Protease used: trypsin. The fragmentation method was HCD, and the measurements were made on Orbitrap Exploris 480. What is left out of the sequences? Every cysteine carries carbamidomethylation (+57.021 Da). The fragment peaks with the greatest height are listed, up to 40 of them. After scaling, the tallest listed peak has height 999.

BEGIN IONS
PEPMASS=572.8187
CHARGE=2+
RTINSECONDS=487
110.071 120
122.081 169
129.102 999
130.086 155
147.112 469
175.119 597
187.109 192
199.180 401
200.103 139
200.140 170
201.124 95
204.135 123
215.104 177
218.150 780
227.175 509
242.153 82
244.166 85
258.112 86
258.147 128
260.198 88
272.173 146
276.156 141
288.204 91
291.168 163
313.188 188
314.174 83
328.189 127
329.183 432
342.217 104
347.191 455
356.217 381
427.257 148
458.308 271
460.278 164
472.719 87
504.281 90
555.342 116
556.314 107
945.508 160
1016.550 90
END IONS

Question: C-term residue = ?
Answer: That is lysine (K).

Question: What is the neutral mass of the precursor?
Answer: From (m/z − 1.00728) × 2 we get 1143.623 Da.

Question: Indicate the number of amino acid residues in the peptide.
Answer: Number of residues: 11.

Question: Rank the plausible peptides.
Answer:
1) KAAQEIVNSGK | 0.99

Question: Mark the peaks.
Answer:
  129.102 y1-H2O+
  147.112 y1+
  187.109 y2-NH3+
  200.140 b2+
  291.168 y3+
  945.508 y9+
  130.086 y1-NH3+
  204.135 y2+
  504.281 y5+
  1016.550 y10+

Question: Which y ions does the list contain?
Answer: y1, y2, y3, y5, y9 and y10.

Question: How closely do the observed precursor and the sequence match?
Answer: m/z calculated: 572.8197. Resulting error: -1.7 ppm.